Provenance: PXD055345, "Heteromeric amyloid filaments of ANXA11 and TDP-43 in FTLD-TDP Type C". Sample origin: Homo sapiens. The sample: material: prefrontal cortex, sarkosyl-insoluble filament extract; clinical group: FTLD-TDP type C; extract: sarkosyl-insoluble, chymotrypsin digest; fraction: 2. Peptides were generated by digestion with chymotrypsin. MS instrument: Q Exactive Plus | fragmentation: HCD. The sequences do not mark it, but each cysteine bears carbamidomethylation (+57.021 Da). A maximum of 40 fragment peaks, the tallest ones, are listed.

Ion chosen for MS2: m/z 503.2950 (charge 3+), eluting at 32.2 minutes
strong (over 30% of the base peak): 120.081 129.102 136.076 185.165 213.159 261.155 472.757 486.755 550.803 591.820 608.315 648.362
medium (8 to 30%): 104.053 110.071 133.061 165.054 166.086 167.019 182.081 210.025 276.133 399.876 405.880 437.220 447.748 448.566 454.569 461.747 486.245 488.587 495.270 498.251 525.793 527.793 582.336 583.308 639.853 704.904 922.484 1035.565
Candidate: VLIGASGVGRSHIKN
Probability correct: 0.90
Other possibilities: none in contention
Modified residues: none; Molecular formula: C65H114N22O19; Theoretical neutral mass: 1506.8631 Da; Explained intensity: 40%; Cleavages seen: 6 of 14; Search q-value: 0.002; Protein match: 55 kDa erythrocyte membrane protein (MPP1, Q00013); Position in protein: 286-300; Observed mass: 1506.863 Da; Specificity: one end was not made by the enzyme; Residues whose order the peaks leave open: G4-A5, S6-I13
Ion assignments:
ion	m/z
y1 +N	133.061
y2 +K	261.155
y10^2	527.793
y12^2 +GA	591.820
y13^2 +I	648.362
y14^2 +L	704.904
b2 +VL	213.159
y12-NH3^2	583.308
y13-NH3^2	639.853
a2	185.165
immonium H	110.071